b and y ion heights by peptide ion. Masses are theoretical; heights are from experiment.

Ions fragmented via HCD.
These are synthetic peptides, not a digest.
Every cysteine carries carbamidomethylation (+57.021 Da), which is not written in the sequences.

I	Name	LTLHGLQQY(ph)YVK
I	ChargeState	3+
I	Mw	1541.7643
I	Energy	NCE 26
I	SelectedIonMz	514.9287
#m/z,int,label
147.113,410,y1
215.139,150,b2
246.181,160,y2
382.227,120,b7(2+)
608.282,300,y9(2+)
635.388,340,b6
652.274,870,y4
664.824,420,y10(2+)
715.347,1000,y11(2+)
763.446,350,b7
780.333,100,y5

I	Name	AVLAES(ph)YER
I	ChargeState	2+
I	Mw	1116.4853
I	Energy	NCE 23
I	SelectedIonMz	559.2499
#m/z,int,label
171.113,390,b2
175.119,40,y1
284.197,270,b3
304.162,20,y2
355.234,100,b4
382.137,20,y5(2+)
417.655,20,y6(2+)
467.225,30,y3
474.197,1000,y7(2+)
484.277,30,b5
523.731,60,y8(2+)
634.223,100,y4
763.266,190,y5
834.303,600,y6
947.387,690,y7

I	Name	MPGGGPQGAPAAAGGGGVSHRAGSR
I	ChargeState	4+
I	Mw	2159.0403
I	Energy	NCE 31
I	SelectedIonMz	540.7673
#m/z,int,label
175.119,20,y1
347.516,10,y11(3+)
366.523,20,y12(3+)
385.704,10,y7(2+)
390.210,50,y4
400.165,20,b5
413.882,10,y14(3+)
463.749,30,y9(2+)
469.911,400,y16(3+)
492.260,60,y10(2+)
520.771,220,y11(2+)
549.282,1000,y12(2+)
584.800,560,y13(2+)
620.319,510,y14(2+)
625.276,20,b7
655.837,280,y15(2+)
677.007,10,y24(3+)
682.298,210,b8
704.364,630,y16(2+)
753.335,390,b9
768.393,30,y18(2+)
921.425,90,b11
992.462,40,b12
993.472,20,b24(2+)

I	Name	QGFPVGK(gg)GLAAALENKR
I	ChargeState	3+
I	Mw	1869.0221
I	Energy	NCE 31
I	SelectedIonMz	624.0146
#m/z,int,label
175.119,140,y1
186.087,110,b2
330.195,40,y5(2+)
333.156,300,b3
365.714,100,y6(2+)
401.233,70,y7(2+)
417.257,70,y3
436.751,80,y8(2+)
521.804,70,y10(2+)
529.277,30,b5
546.299,170,y4
642.873,70,y11(2+)
659.383,220,y5
671.383,440,y12(2+)
720.918,150,y13(2+)
730.421,320,y6
769.444,1000,y14(2+)
801.458,360,y7
828.436,50,b7
842.978,80,y15(2+)
871.489,60,y16(2+)
872.495,280,y8
985.579,50,y9
1042.600,150,y10

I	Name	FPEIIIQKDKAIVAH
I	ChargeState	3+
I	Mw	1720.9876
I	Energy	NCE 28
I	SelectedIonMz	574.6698
#m/z,int,label
156.077,1000,y1
227.114,238,y2
245.128,381,b2
319.703,95,y6(2+)
326.182,95,y3
374.171,333,b3
377.216,95,y7(2+)
439.266,95,y4
441.264,95,y8(2+)
487.255,143,b4
505.293,95,y9(2+)
510.303,191,y5
542.805,48,b9(2+)
561.835,333,y10(2+)
600.339,143,b5
606.853,95,b10(2+)
618.377,572,y11(2+)
638.398,95,y6
642.372,48,b11(2+)
674.919,619,y12(2+)
739.440,1000,y13(2+)
753.425,95,y7
783.966,143,b14(2+)
787.967,572,y14(2+)
881.520,48,y8

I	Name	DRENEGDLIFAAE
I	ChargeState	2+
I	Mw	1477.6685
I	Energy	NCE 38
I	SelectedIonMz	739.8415
#m/z,int,label
148.060,450,y1
219.098,370,y2
272.135,30,b2
408.660,80,b7(2+)
437.203,30,y4
465.202,50,b8(2+)
515.221,40,b4
644.263,60,b5
701.285,50,b6
816.312,1000,b7
929.396,830,b8
1042.480,500,b9
1189.548,80,b10
1260.585,40,b11

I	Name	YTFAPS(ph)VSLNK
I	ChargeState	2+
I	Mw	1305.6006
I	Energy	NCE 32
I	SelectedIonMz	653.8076
#m/z,int,label
147.113,130,y1
261.156,280,y2
265.118,760,b2
374.240,80,y3
412.187,230,b3
412.699,1000,y7(2+)
448.218,140,y8(2+)
461.272,420,y4
483.224,110,b4
560.340,240,y5
824.391,450,y7
895.428,330,y8
1042.497,310,y9
1143.545,60,y10

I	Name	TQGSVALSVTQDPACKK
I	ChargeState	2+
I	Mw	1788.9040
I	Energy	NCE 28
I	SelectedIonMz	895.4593
#m/z,int,label
230.114,308,b2
544.273,77,b6
603.328,1000,y5
657.357,77,b7
780.906,308,y15(2+)
947.461,385,y8
1046.530,231,y9
1133.562,846,y10
1187.590,231,b12
1246.646,385,y11
1317.683,461,y12
1560.805,154,y15